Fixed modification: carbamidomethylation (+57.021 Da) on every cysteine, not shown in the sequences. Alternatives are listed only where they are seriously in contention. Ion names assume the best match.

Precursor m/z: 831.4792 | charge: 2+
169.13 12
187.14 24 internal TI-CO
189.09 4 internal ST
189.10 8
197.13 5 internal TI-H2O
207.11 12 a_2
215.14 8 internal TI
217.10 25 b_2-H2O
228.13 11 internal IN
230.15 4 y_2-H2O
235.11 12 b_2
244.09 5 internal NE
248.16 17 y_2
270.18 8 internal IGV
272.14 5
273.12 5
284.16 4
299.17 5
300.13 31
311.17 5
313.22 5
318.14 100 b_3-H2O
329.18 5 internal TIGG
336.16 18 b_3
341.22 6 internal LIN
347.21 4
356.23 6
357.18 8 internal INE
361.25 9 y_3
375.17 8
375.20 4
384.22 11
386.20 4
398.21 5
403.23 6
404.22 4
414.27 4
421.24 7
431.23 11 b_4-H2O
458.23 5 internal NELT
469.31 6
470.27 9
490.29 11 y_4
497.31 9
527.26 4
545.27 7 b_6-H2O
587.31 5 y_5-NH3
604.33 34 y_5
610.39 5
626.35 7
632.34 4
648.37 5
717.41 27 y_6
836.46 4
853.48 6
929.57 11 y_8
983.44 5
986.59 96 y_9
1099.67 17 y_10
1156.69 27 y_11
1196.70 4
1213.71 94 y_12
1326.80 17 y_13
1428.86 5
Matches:
  FSTIGGIGVLINELTK	0.99
Calculated mass: 1660.9400 Da
Mass error: +2.3 ppm
Matched intensity: 75%
Bond coverage: 12 of 15
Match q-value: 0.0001
Protein match: Glycosyltransferase, putative (EHI_085980, C4M353)
Residues: 903-918
Precursor neutral mass: 1660.944 Da

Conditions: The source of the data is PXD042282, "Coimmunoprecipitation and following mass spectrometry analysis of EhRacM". The sample material stems from Entamoeba histolytica HM-1:IMSS. Experimental condition: strain: HM-1:IMSS; material: trophozoites; genotype: empty vector (pEhEx-HA mock); treatment: DSP crosslinking; medium: BIS medium; extract: anti-HA co-immunoprecipitation eluate. Proteins were subjected to digestion with trypsin. Instrument used: Orbitrap Fusion Lumos.